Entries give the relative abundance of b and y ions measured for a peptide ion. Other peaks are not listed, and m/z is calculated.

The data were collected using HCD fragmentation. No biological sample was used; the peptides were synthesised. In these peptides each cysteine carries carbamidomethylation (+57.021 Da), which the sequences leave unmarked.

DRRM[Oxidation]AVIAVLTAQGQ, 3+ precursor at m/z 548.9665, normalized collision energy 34
147.0764 <749> "y1"
204.0979 <689> "y2"
332.1565 <60> "y3"
428.2365 <20> "b3"
429.7343 <40> "b7²⁺"
465.2529 <370> "b8²⁺"
514.7871 <959> "b9²⁺"
571.3292 <749> "b10²⁺"
621.8530 <999> "b11²⁺"
657.3715 <649> "b12²⁺"
721.4008 <500> "b13²⁺"
749.9116 <260> "b14²⁺"
1028.5670 <40> "b9"

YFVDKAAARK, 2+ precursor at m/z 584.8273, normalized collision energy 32
147.1128 <160> "y1"
303.2139 <50> "y2"
311.1390 <999> "b2"
322.7137 <150> "y6²⁺"
374.2510 <80> "y3"
380.2272 <170> "y7²⁺"
410.2074 <90> "b3"
429.7614 <669> "y8²⁺"
445.2881 <220> "y4"
503.2956 <539> "y9²⁺"
511.7745 <130> "b9²⁺"
516.3253 <669> "y5"
525.2344 <130> "b4"
644.4202 <509> "y6"
653.3293 <30> "b5"
724.3665 <50> "b6"
759.4471 <839> "y7"
795.4036 <30> "b7"
858.5156 <789> "y8"
1005.5840 <50> "y9"
1022.5418 <20> "b9"

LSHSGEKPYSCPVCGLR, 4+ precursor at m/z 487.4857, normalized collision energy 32
175.1190 <110> "y1"
201.1234 <30> "b2"
253.1312 <50> "y4²⁺"
288.2030 <20> "y2"
338.1823 <50> "b3"
345.2245 <200> "y3"
351.1918 <50> "y6²⁺"
362.8453 <10> "b10³⁺"
425.2143 <30> "b4"
482.2358 <10> "b5"
489.2357 <20> "y12³⁺"
500.2484 <40> "b9²⁺"
505.2551 <999> "y4"
543.7643 <80> "b10²⁺"
604.3235 <50> "y5"
611.2784 <60> "b6"
623.7797 <300> "b11²⁺"
672.3061 <20> "b12²⁺"
701.3763 <50> "y6"
739.3734 <20> "b7"

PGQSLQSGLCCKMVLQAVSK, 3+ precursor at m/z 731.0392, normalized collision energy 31
147.1128 <409> "y1"
155.0815 <409> "b2"
234.1448 <999> "y2"
283.1401 <863> "b3"
333.2133 <182> "y3"
370.1721 <227> "b4"
404.2504 <272> "y4"
483.2562 <227> "b5"
611.3148 <318> "b6"
645.3930 <363> "y6"
662.3327 <182> "y11²⁺"
724.3282 <91> "b13²⁺"
744.4614 <409> "y7"
747.3855 <272> "y13²⁺"
755.3682 <91> "b8"
790.9015 <681> "y14²⁺"
854.9308 <454> "y15²⁺"
868.4523 <91> "b9"
875.5019 <454> "y8"
894.4337 <91> "b16²⁺"
911.4728 <318> "y16²⁺"
929.9523 <91> "b17²⁺"
954.9888 <636> "y17²⁺"
1019.0181 <91> "y18²⁺"
1047.5288 <454> "y19²⁺"

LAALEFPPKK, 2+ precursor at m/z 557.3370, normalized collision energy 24
147.1128 <260> "y1"
185.1284 <829> "b2"
256.1656 <669> "b3"
369.2496 <200> "b4"
372.2605 <100> "y3"
429.7578 <80> "y7²⁺"
465.2764 <999> "y8²⁺"
469.3133 <739> "y4"
498.2922 <210> "b5"
500.7949 <430> "y9²⁺"
616.3817 <639> "y5"
645.3607 <190> "b6"
742.4134 <30> "b7"
745.4243 <879> "y6"
858.5084 <539> "y7"
929.5455 <979> "y8"
967.5612 <70> "b9"
1000.5826 <210> "y9"

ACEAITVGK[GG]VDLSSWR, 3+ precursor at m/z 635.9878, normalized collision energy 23
175.1190 <30> "y1"
232.0750 <440> "b2"
361.1176 <180> "b3"
361.1983 <30> "y2"
431.7245 <20> "y7²⁺"
432.1548 <190> "b4"
448.2303 <70> "y3"
522.7607 <50> "b9²⁺"
535.2623 <220> "y4"
545.2388 <150> "b5"
552.7935 <80> "y8²⁺"
572.2950 <30> "b10²⁺"
581.3042 <270> "y9²⁺"
629.8085 <40> "b11²⁺"
630.8384 <200> "y10²⁺"
646.2865 <70> "b6"
648.3464 <150> "y5"
681.3622 <549> "y11²⁺"
686.3505 <20> "b12²⁺"
737.9042 <370> "y12²⁺"
745.3549 <50> "b7"
763.3734 <370> "y6"
773.4229 <460> "y13²⁺"
837.9441 <999> "y14²⁺"
862.4418 <200> "y7"
917.9595 <40> "y15²⁺"
1044.5143 <40> "b9"
1104.5796 <20> "y8"
1161.6011 <120> "y9"
1260.6696 <30> "y10"

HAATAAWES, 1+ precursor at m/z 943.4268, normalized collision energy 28
209.1033 <450> "b2"
280.1404 <220> "b3"
381.1881 <210> "b4"
452.2252 <509> "b5"
523.2623 <999> "b6"
709.3416 <629> "b7"
735.3308 <90> "y7"
838.3842 <689> "b8"

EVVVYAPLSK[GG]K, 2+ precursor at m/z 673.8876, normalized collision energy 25
147.1128 <20> "y1"
229.1183 <430> "b2"
328.1867 <659> "b3"
343.7134 <40> "y5²⁺"
379.2320 <10> "y6²⁺"
389.2507 <30> "y2"
427.2551 <320> "b4"
460.7636 <60> "y7²⁺"
476.2827 <70> "y3"
510.2979 <90> "y8²⁺"
559.8320 <180> "y9²⁺"
589.3668 <20> "y4"
590.3184 <110> "b5"
609.3663 <10> "y10²⁺"
661.3555 <140> "b6"
686.4196 <999> "y5"
757.4567 <599> "y6"
920.5200 <909> "y7"
1019.5884 <430> "y8"
1118.6569 <160> "y9"

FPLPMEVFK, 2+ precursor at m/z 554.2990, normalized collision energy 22
147.1128 <50> "y1"
245.1284 <400> "b2"
294.1812 <40> "y2"
358.2125 <410> "b3"
375.6964 <60> "y6²⁺"
393.2496 <30> "y3"
432.2384 <290> "y7²⁺"
480.7648 <869> "y8²⁺"
653.3327 <20> "y5"
715.3484 <20> "b6"
750.3855 <999> "y6"
814.4167 <30> "b7"
863.4695 <400> "y7"
960.5223 <90> "y8"
961.4852 <80> "b8"

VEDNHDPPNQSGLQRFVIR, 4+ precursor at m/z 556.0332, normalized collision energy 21
229.1183 <240> "b2"
344.1452 <10> "b3"
355.6407 <180> "b6²⁺"
401.9034 <30> "y10³⁺"
404.1670 <60> "b7²⁺"
452.6934 <70> "b8²⁺"
466.2954 <20> "y7²⁺"
472.2686 <90> "y12³⁺"
494.8062 <190> "y8²⁺"
504.6196 <739> "y13³⁺"
509.7149 <130> "b9²⁺"
538.3222 <500> "y9²⁺"
542.9619 <30> "y14³⁺"
573.7441 <180> "b10²⁺"
595.2471 <30> "b5"
602.3515 <370> "y10²⁺"
617.2602 <60> "b11²⁺"
626.6625 <60> "y16³⁺"
659.3729 <280> "y11²⁺"
665.0048 <999> "y17³⁺"
707.8993 <130> "y12²⁺"
708.0190 <539> "y18³⁺"
710.2740 <320> "b6"
756.4257 <240> "y13²⁺"
807.3268 <70> "b7"
813.9391 <10> "y14²⁺"
1018.4225 <30> "b9"

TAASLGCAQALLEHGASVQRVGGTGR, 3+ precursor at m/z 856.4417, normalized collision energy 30
173.0921 <200> "b2"
175.1190 <20> "y1"
244.1292 <120> "b3"
331.1612 <120> "b4"
444.2453 <40> "b5"
572.8127 <70> "y12²⁺"
641.3422 <110> "y13²⁺"
705.8635 <110> "y14²⁺"
732.3345 <10> "b8"
762.4055 <150> "y15²⁺"
818.9475 <160> "y16²⁺"
854.4661 <240> "y17²⁺"
918.4954 <230> "y18²⁺"
954.0139 <290> "y19²⁺"
1034.0293 <260> "y20²⁺"
1062.5400 <999> "y21²⁺"
1119.0820 <210> "y22²⁺"
1162.5980 <190> "y23²⁺"
1198.1166 <130> "y24²⁺"

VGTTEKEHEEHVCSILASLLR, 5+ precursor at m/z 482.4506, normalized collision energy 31
157.0972 <100> "b2"
175.1190 <360> "y1"
201.1472 <70> "y3²⁺"
244.6632 <110> "y4²⁺"
258.1448 <50> "b3"
288.2030 <859> "y2"
401.2871 <390> "y3"
488.3191 <999> "y4"
506.2407 <50> "b9²⁺"
512.8964 <80> "b13³⁺"
541.9071 <140> "b14³⁺"
559.3562 <729> "y5"
639.2914 <390> "b11²⁺"
672.4403 <100> "y6"
688.8257 <280> "b12²⁺"
768.8410 <170> "b13²⁺"
812.3570 <440> "b14²⁺"
868.8990 <300> "b15²⁺"
925.4411 <60> "b16²⁺"